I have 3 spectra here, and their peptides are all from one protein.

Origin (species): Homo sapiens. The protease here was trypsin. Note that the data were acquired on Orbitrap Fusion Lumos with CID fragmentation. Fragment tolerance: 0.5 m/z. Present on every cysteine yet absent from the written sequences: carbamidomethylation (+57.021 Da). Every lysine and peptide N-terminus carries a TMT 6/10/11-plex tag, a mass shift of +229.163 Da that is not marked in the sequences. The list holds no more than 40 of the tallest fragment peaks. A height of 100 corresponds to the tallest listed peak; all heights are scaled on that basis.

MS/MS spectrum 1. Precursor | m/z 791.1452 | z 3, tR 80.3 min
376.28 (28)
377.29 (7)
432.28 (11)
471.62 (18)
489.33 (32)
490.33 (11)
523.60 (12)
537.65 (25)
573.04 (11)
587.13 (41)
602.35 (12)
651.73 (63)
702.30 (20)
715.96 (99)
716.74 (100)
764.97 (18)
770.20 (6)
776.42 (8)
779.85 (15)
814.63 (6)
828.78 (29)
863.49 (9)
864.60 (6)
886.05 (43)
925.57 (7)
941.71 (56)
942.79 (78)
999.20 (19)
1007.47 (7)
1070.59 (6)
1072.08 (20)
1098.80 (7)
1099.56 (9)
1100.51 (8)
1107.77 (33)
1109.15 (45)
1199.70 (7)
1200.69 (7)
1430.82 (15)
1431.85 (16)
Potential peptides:
1. EFKPLVEEPQNLIK - 99%
Assigned peaks: y4 = 716.74, b8^2 = 715.96, b7^2 = 651.73, y6 = 941.71, b6^2 = 587.13, y2 = 489.33, b10^2 = 828.78, y1 = 376.28, b5^2 = 537.65, b8 M+1 = 1431.85, b8 = 1430.82, y3 = 602.35, y2 M+1 = 490.33, b3^2 = 432.28, b3 = 863.49, y13^2 = 1007.47, y1 M+1 = 377.29, y8 = 1199.70, b3 M+1 = 864.60, y7 = 1070.59

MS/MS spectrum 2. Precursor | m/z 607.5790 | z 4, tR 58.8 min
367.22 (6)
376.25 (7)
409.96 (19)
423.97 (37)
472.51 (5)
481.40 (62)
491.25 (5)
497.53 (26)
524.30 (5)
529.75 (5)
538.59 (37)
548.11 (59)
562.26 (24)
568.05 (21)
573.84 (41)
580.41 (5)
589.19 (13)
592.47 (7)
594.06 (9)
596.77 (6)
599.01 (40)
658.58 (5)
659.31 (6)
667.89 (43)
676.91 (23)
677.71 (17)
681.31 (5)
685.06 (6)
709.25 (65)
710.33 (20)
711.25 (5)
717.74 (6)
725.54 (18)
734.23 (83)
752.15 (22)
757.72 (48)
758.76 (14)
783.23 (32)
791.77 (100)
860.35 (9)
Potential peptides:
1. CTAFHDNEETFLKK - 99%
Assigned peaks: y9^2 or b11^2 = 791.77, y8^2 = 734.23, b4 = 709.25, b6^2 = 481.40, y5^2 = 548.11, y10^3 = 573.84, b7^2 = 538.59, b5^2 or y3^2 = 423.97, y4^2 = 497.53, b3 = 562.26, y7^2 = 676.91, b4 M+1 = 710.33, b8-H2O^2 = 594.06, y10^2 = 860.35, y1 = 376.25, b10^2 = 717.74, a4 = 681.31, b2 = 491.25

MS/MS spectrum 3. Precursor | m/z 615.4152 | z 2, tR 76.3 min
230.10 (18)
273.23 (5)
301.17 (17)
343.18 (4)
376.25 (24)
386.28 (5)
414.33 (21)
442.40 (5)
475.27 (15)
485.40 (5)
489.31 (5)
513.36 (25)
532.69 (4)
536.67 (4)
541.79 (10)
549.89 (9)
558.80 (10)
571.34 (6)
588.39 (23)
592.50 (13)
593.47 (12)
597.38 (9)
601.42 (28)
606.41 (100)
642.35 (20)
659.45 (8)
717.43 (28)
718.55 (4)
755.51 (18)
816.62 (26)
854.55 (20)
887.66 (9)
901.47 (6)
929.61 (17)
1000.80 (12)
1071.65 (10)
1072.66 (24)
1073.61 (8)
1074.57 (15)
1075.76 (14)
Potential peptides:
1. ALVELVK - 99%
Assigned peaks: prec-H2O^2 = 606.41, y4 = 717.43, y5 = 816.62, b3 = 513.36, y1 = 376.25, y3 = 588.39, b2 = 414.33, b4 = 642.35, b6 = 854.55, b5 = 755.51, y6 = 929.61, b1 = 301.17, y2 = 475.27, y3-NH3 = 571.34, a2 = 386.28, a3 = 485.40, a1 = 273.23, y4 M+1 = 718.55

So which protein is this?
Albumin (ALB, P02768).

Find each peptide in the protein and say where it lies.
CTAFHDNEETFLKK (148-161), EFKPLVEEPQNLIK (400-413), ALVELVK (552-558).

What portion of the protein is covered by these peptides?
Coverage by residue: 35 of 609 (6%).